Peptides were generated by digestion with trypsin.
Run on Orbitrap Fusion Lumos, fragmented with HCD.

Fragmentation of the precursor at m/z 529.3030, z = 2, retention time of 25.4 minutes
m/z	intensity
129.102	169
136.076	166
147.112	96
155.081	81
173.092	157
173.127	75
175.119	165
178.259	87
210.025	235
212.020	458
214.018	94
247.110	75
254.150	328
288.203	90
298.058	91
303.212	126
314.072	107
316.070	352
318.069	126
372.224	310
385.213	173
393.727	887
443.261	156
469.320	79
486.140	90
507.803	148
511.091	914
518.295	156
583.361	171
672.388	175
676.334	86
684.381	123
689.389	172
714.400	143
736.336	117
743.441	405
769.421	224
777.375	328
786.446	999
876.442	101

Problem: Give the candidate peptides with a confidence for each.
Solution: ATVPK(+43.01)TEIR
Match confidence: strong, 90%

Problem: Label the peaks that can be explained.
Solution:
  155.08 b2-H2O
  173.09 b2
  175.12 y1
  254.15 b3-H2O
  288.20 y2
  385.21 y6-NH3 2+
  393.73 y6 2+
  443.26 y7 2+
  518.30 y4
  689.39 y5
  769.42 y6-NH3
  786.45 y6

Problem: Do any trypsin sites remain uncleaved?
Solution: None.

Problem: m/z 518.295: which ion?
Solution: The peak at m/z 518.295 belongs to y4, i.e. the last 4 residues (TEIR), charge 1+.

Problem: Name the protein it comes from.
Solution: Small ribosomal subunit protein eS24 (Rps24, P62849), residues 33 to 41.

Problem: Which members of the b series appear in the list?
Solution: b2.